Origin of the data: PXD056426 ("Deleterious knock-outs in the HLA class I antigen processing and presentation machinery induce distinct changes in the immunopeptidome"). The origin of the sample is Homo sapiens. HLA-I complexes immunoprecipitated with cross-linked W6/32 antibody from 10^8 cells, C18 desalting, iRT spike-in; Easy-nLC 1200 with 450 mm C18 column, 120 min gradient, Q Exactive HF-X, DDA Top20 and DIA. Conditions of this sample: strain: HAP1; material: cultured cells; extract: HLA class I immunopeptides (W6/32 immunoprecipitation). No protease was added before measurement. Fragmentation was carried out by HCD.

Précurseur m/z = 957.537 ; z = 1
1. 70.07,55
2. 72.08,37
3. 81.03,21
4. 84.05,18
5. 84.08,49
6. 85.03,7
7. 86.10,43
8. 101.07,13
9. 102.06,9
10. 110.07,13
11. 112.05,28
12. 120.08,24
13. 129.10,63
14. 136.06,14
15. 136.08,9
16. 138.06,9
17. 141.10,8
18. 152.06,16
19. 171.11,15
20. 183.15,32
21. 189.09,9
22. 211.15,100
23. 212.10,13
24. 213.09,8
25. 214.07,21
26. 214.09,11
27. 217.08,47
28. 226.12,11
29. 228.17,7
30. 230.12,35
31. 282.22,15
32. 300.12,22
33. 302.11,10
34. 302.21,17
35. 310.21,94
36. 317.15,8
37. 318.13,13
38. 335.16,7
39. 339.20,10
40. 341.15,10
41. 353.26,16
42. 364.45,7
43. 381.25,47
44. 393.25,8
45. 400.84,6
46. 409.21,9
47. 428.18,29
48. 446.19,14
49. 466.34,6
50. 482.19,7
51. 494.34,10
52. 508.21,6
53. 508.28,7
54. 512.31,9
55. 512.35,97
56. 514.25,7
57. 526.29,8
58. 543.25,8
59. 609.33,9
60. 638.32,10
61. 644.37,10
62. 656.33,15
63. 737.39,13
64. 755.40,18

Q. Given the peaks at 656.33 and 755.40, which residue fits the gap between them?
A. A residue mass of 99.07, that of valine (V), matches the observed gap of 99.07.

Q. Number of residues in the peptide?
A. It has 9 residues.

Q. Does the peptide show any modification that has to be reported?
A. The answer is no.

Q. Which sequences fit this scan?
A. SETQPLVAL - 99%

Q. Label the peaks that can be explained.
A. 70.07 imm(P) | 72.08 imm(V) | 84.05 imm(E-18) | 86.10 imm(L/I) | 101.07 imm(Q) | 102.06 imm(E) | 189.09 a2 | 217.08 b2 | 302.21 y3 | 310.21 internal-PLV | 318.13 b3 | 339.20 internal-QPL | 381.25 internal-PLVA | 428.18 b4-18 | 446.19 b4 | 512.35 y5 | 543.25 b5 | 638.32 b6-18 | 656.33 b6 | 737.39 b7-18 | 755.40 b7

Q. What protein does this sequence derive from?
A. Ras-related protein Rab-28 (RAB28, P51157), residues 118 to 126.